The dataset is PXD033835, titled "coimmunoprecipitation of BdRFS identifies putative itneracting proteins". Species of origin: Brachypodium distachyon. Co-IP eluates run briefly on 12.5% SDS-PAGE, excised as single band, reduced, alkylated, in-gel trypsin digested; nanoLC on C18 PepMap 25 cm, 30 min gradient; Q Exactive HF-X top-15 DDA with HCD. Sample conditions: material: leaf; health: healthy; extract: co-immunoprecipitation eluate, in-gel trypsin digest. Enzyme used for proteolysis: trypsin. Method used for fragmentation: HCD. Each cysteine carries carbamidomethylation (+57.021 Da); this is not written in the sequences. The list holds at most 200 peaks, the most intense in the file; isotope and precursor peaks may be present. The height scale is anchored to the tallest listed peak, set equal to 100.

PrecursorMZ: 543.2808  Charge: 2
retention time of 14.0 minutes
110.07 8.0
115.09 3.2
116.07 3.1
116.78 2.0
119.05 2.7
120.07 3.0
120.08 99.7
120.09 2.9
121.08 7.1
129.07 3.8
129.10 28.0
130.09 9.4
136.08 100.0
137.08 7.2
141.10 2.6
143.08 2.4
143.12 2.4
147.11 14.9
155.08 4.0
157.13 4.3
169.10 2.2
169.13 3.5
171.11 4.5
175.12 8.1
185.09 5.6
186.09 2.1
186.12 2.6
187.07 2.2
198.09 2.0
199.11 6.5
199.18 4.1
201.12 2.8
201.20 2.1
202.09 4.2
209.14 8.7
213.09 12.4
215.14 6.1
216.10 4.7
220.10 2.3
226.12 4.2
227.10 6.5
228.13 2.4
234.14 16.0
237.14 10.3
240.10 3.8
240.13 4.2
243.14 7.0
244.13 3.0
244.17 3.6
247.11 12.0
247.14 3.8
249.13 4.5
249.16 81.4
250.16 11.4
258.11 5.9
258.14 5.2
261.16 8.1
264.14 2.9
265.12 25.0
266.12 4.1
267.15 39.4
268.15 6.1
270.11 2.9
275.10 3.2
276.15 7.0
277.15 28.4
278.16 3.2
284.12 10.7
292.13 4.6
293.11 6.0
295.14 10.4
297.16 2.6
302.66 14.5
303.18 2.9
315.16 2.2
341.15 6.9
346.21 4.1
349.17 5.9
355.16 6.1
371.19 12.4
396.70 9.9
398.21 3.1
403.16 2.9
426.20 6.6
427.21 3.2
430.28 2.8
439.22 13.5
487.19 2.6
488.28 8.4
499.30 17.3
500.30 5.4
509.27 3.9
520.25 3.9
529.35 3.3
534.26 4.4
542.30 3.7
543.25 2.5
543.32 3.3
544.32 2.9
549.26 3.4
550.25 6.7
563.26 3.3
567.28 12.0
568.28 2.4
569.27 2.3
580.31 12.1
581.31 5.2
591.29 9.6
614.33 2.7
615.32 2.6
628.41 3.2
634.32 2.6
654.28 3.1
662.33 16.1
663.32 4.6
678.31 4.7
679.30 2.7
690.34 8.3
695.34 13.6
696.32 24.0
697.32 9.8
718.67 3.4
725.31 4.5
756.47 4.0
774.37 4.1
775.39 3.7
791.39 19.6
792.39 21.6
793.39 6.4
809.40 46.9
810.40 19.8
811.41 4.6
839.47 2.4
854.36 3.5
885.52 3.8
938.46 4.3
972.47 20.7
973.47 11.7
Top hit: IYIEQYEK
ID confidence: very high
Competing matches: none close
Chemical formula: C51H76N10O16
Calculated mass: 1084.5441 Da
Error: +2.7 ppm
Backbone bonds with an ion: 7 of 7
Protein's organism: Brachypodium distachyon
Order not fixed by the main ion series: none
Assignments: Y immonium (136.08), a2 (249.16), y6 (809.40), b2 (277.15), y1-H2O (129.10), internal YE-CO (265.12), y5 (696.32), b6-H2O (792.39), y7 (972.47), y6 M+1 (810.40), y6-H2O (791.39), y1 (147.11), y3 (439.22), internal IEQ (371.19), y4 (567.28), y7 M+1 (973.47), a2 M+1 (250.16), y6-NH3^2 (396.70), y5 M+1 (697.32), y1-NH3 (130.09), Y immonium M+1 (137.08), internal IE (243.14), y2 (276.15), y4-NH3 (550.25), internal IE-CO (215.14), internal YE (293.11), internal EQ (258.11), y5-H2O (678.31), y6 M+2 (811.41), internal QY (292.13), internal YIEQ (534.26), internal YE-CO M+1 (266.12), internal EQ-H2O (240.10), y4-H2O (549.26), b2 M+1 (278.16), internal YE-H2O (275.10), internal QY-CO (264.14), y4 M+1 (568.28)